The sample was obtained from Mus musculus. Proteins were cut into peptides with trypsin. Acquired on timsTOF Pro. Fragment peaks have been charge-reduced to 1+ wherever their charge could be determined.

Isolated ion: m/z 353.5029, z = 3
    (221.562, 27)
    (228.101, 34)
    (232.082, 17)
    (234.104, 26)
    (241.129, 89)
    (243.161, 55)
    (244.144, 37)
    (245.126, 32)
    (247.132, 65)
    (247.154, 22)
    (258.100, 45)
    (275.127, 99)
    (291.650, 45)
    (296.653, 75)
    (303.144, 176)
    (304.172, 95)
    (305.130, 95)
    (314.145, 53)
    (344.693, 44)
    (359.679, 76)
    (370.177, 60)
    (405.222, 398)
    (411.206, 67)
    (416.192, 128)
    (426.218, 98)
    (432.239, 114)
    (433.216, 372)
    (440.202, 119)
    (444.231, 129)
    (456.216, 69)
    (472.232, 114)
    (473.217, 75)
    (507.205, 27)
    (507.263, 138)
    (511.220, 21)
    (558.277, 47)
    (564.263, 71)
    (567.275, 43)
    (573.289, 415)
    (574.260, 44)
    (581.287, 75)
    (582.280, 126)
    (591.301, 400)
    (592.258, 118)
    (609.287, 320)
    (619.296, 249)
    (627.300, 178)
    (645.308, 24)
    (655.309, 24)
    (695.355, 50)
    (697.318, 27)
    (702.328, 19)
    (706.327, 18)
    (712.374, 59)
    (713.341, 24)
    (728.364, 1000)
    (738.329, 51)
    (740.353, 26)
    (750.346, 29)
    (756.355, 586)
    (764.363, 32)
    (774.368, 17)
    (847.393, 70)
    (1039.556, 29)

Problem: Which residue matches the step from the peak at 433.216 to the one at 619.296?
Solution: Taking the difference yields 186.080, in agreement with tryptophan (W), residue mass 186.079.

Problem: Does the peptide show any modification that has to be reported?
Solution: No modifications to list.

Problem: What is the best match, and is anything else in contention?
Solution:
* FREWHHF, 95%

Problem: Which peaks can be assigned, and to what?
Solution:
mz,ion
303.144,y2 +HF
440.202,y3 +H
456.216,y6++ +REW
304.172,b2 +FR
433.216,b3 +E
619.296,b4 +W
756.355,b5 +H
416.192,b3-NH3
405.222,a3
591.301,a4
728.364,a5
609.287,int(REWH)

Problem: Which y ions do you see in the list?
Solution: y2, y3 and y6.

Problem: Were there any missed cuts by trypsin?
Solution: The peptide has 1, after R2.

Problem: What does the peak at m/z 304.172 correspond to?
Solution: m/z 304.172 is due to b2, that is, the first 2 residues (FR), charge 1+.

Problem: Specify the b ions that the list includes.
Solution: b2, b3, b4 and b5.